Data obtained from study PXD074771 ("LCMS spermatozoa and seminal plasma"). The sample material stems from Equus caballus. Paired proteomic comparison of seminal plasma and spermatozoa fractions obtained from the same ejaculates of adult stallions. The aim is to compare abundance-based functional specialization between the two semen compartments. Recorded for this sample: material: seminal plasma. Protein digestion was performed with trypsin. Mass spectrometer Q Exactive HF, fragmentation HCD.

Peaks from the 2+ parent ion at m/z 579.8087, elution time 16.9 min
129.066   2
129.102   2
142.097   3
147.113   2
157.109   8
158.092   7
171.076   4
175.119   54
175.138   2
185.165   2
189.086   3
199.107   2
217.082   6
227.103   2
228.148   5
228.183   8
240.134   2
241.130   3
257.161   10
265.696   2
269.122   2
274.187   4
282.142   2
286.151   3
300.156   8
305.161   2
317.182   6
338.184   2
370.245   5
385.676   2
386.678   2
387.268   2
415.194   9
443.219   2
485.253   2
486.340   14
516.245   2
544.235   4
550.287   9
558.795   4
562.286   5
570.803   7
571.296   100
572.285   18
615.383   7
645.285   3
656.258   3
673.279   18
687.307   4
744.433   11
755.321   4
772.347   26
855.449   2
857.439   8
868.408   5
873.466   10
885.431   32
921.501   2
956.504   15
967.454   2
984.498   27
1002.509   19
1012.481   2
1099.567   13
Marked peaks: 175.119 -> y1 +R; 274.187 -> y2 +V; 387.268 -> y3 +L; 486.340 -> y4 +V; 615.383 -> y5 +E; 873.466 -> y7 +EE; 1002.509 -> y8 +E; 286.151 -> b2 +RE; 415.194 -> b3 +E; 544.235 -> b4 +E; 673.279 -> b5 +E; 772.347 -> b6 +V; 386.678 -> b6 2+; 885.431 -> b7 +L; 443.219 -> b7 2+; 984.498 -> b8 +V; 157.109 -> y1-H2O; 158.092 -> y1-NH3; 257.161 -> y2-NH3; 370.245 -> y3-NH3; 855.449 -> y7-H2O; 269.122 -> b2-NH3; 656.258 -> b5-NH3; 755.321 -> b6-NH3; 868.408 -> b7-NH3; 645.285 -> a5; 857.439 -> a7; 956.504 -> a8; 570.803 -> p-H2O 2+; 571.296 -> p-NH3 2+
Peptide candidates:
* REEEEVLVR (almost certain)
Mods: none; Molecular formula: C48H83N15O18; Cleavages seen: 8 of 8; Protein match: 1-alkyl-2-acetylglycerophosphocholine esterase (PLA2G7, A0A9L0S6X4); Protein positions: 279-287; Residues whose order the peaks leave open: none